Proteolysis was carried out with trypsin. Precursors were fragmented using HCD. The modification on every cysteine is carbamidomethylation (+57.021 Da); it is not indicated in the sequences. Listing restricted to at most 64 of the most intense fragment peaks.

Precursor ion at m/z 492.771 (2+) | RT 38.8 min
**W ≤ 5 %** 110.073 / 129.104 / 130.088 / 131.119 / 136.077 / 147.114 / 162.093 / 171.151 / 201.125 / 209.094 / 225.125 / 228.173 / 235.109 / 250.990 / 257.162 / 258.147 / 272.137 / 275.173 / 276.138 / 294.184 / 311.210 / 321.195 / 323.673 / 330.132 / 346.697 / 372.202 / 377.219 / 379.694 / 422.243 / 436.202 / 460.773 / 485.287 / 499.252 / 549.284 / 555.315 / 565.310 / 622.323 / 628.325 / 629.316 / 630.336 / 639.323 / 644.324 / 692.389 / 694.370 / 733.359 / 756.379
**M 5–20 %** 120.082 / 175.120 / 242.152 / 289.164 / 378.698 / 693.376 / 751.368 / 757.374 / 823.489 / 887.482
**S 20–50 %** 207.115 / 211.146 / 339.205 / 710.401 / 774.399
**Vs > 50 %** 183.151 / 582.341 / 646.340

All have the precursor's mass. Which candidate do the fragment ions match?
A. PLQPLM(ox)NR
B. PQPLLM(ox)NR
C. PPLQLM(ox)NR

Candidate A.

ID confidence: 0.99
Ion assignments: 175.120 is y1 | 289.164 is y2 | 436.202 is y3 | 549.284 is y4 | 646.340 is y5 | 323.673 is y5++ | 774.399 is y6 | 887.482 is y7 | 211.146 is b2 | 339.205 is b3 | 272.137 is y2-NH3 | 372.202 is y3-CH4SO | 485.287 is y4-CH4SO | 582.341 is y5-CH4SO | 629.316 is y5-NH3 | 710.401 is y6-CH4SO | 757.374 is y6-NH3 | 823.489 is y7-CH4SO | 321.195 is b3-H2O | 183.151 is a2 | 311.210 is a3 | 460.773 is parent-CH4SO++ | 242.152 is LQ internal